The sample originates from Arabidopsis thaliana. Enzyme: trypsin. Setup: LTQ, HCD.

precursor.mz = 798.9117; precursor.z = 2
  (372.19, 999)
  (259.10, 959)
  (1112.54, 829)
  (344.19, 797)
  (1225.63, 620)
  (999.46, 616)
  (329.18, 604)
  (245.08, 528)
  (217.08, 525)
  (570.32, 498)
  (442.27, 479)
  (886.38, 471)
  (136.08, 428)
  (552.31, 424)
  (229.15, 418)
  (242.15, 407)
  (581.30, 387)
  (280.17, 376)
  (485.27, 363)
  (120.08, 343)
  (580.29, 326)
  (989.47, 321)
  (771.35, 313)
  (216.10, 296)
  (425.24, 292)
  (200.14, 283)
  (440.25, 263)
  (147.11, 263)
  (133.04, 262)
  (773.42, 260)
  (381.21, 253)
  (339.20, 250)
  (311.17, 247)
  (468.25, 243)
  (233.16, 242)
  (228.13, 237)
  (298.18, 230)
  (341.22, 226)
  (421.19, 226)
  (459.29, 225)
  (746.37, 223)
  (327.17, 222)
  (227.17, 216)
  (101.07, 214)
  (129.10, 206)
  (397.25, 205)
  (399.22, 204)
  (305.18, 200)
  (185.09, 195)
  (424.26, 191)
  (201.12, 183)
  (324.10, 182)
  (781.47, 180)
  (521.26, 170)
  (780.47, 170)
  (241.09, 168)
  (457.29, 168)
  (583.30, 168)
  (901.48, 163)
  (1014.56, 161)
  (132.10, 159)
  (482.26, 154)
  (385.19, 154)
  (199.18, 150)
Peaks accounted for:
| m/z | ion |
|---|---|
| 372.19 | b4 |
| 259.10 | b3 |
| 1112.54 | y10 |
| 344.19 | a4 |
| 1225.63 | y11 |
| 999.46 | y9 |
| 886.38 | y8 |
| 136.08 | immonium Y |
| 485.27 | b5 |
| 771.35 | y7 |
| 200.14 | y2-H2O |
| 147.11 | y1 |
| 468.25 | b5-NH3 |
| 341.22 | internal NII |
| 129.10 | y1-H2O |
| 305.18 | y3 |
| 201.12 | y2-NH3 |
| 521.26 | y5 |
| 241.09 | b3-H2O |
Peptide candidates:
* GSNIIILDSYTDSAK (firm)
Chemical formula: C69H113N17O26 | Mass error: +2.9 ppm | Bond coverage: 9 of 14
Further peaks fit a co-eluting peptide: DESDYGWYTTSFK, charge 2, m/z 799.84; its peaks: b2 245.08, y3 381.21, y4 482.26, y6 746.37, y8 989.47